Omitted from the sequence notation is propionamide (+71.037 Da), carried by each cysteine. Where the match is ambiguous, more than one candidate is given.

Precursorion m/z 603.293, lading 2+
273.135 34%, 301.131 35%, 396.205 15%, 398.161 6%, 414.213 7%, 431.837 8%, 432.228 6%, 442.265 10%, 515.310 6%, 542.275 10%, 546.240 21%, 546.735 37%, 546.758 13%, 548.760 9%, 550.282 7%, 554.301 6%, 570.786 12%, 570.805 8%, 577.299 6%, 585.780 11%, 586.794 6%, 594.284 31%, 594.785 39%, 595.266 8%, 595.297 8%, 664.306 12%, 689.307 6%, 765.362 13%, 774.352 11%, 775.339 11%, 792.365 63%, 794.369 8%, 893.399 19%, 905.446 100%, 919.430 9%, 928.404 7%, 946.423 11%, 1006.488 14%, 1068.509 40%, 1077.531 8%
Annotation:
664.306 y5
792.365 y6
905.446 y7
1068.509 y8
301.131 b2
414.213 b3
542.275 b4
774.352 b6
546.240 y4-NH3
775.339 y6-NH3
396.205 b3-H2O
273.135 a2
594.284 prec-H2O^2
594.785 prec-NH3^2
Potential peptides:
- HYIQTMQER [0.99]
Modifications: none; Formula: C51H80N16O16S; Intensity explained: 62%; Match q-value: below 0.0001; Protein match: Rho guanine nucleotide exchange factor 12 (ARHGEF12, Q9NZN5); Neutral mass: 1204.571 Da

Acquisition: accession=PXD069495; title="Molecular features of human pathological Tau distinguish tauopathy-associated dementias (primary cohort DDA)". The sample under study is from Homo sapiens. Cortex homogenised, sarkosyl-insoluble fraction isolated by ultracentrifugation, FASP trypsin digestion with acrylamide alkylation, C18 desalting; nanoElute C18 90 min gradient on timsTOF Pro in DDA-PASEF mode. Sample details: material: cerebral cortex; clinical group: chronic traumatic encephalopathy; extract: sarkosyl-insoluble fraction. The digest was prepared with trypsin. The instrument in this experiment was timsTOF Pro.